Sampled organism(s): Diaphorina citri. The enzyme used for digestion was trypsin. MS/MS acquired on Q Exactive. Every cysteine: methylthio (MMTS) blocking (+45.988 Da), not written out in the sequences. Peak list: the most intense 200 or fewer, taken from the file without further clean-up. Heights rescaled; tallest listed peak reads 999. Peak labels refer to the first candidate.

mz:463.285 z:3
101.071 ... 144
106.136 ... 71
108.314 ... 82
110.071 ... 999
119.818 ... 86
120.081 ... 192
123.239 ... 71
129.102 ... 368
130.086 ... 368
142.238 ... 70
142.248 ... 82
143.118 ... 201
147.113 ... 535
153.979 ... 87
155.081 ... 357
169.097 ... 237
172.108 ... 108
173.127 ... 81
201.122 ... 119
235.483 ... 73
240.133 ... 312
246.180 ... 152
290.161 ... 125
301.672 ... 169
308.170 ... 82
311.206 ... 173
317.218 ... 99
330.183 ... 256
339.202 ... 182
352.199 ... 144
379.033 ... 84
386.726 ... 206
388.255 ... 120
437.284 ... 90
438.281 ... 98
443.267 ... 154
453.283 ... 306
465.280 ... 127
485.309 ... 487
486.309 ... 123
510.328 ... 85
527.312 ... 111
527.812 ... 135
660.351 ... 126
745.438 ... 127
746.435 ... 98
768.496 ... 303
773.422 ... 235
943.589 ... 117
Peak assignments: 147.113 y1+, 246.180 y2+, 317.218 y3+, 388.255 y4+, 485.309 y5+, 768.496 y8+, 453.283 y9++, 129.102 y1-H2O+, 130.086 y1-NH3+, 352.199 b4-H2O+, 465.280 b5-H2O+, 301.672 b6-H2O++, 660.351 b7-NH3+, 330.183 b7-H2O++, 773.422 b8-NH3+, 386.726 b8-H2O++, 443.267 b9-H2O++, 527.312 b11-H2O++, 101.071 a1+, 172.108 a2+, 169.097 internal PA, 240.133 internal PAA, 308.170 internal GIH, 339.202 internal PAAV, 110.071 immonium H, 486.309 y5+ isotope, 527.812 b11-H2O++ isotope
Best hit: QALGIHGLLPAAVK, probability 0.99
Modified residues: none
Formula: C64H110N18O16
Calculated mass: 1386.8347 Da
Backbone bonds with an ion: 7 of 13
Source protein: Malic enzyme (LOC103519110, A0A3Q0JD41)
Taxon: Diaphorina citri
Measured neutral mass: 1386.833 Da
Residues whose order the peaks leave open: Q1-I5, G7-L9